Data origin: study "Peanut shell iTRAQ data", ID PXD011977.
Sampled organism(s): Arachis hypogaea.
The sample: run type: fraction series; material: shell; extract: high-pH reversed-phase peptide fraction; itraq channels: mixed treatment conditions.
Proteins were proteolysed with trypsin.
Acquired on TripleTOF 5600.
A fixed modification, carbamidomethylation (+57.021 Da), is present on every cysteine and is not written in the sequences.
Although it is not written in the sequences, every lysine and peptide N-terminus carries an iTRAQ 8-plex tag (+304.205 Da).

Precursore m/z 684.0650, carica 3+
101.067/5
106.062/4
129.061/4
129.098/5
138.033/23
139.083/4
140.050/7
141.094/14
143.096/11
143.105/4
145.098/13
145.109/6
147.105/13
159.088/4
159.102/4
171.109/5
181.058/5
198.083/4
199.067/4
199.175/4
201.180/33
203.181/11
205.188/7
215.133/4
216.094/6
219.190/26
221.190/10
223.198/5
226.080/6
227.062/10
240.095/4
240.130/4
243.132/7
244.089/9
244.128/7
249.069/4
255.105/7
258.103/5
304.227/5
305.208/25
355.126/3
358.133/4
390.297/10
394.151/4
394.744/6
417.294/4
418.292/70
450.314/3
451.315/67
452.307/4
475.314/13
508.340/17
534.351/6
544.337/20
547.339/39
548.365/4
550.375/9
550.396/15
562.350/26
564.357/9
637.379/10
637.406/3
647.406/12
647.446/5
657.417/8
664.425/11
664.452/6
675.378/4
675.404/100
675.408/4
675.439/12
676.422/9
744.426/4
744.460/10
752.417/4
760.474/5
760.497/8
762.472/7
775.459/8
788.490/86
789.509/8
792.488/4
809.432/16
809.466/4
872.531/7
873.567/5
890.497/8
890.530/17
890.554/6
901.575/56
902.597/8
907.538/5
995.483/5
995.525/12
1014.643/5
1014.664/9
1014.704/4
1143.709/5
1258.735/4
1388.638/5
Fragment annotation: 451.315 (y1 +K); 550.396 (y2 +V); 664.425 (y3 +N); 792.488 (y4 +Q); 418.292 (b1 +I); 547.339 (b2 +E); 675.404 (b3 +Q); 788.490 (b4 +L); 901.575 (b5 +L); 1014.643 (b6 +L); 1143.709 (b7 +E); 1258.735 (b8 +D); 775.459 (y4-NH3); 890.497 (y5-NH3); 390.297 (a1); 647.406 (a3)
Possible peptides: {"IEQLLLEDQNVK": 0.99}
Chemical formula: C77[13C]14H156N22[15N]2O28; Calculated monoisotopic mass: 2049.1931 Da; Bond coverage: 11 of 11; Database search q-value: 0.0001